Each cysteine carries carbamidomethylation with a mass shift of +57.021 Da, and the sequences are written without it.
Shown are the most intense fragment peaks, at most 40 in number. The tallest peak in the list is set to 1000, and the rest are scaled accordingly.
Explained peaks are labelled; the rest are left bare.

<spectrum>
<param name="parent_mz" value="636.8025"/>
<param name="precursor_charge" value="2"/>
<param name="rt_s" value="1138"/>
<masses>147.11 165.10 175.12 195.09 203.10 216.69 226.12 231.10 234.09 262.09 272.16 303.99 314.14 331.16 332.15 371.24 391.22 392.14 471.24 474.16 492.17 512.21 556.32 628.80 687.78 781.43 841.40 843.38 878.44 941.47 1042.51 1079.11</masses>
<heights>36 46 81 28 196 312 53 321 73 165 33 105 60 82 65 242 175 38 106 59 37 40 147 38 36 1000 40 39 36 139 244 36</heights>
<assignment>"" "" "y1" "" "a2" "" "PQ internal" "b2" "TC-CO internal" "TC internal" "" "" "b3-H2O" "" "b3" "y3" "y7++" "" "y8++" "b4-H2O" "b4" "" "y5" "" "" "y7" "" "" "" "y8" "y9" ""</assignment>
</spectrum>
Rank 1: TETCPQGQPVR
Probability: 0.99
Competing matches: none close
Mods: only the fixed ones; Share of listed intensity explained: 77%; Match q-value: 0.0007; Protein: S1 RNA-binding domain-containing protein 1 (SRBD1, G3N3X2); Organism: Bos taurus; Precursor neutral mass: 1271.590 Da; Order not shown by the fragments: T1-E2, P5-Q6, G7-Q8, P9-V10

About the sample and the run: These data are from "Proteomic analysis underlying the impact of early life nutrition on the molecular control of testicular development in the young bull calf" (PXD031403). The sample is from Bos taurus. Sample details: material: testes parenchyma. The digesting enzyme was trypsin. Spectra were acquired by HCD fragmentation; the instrument was Q Exactive.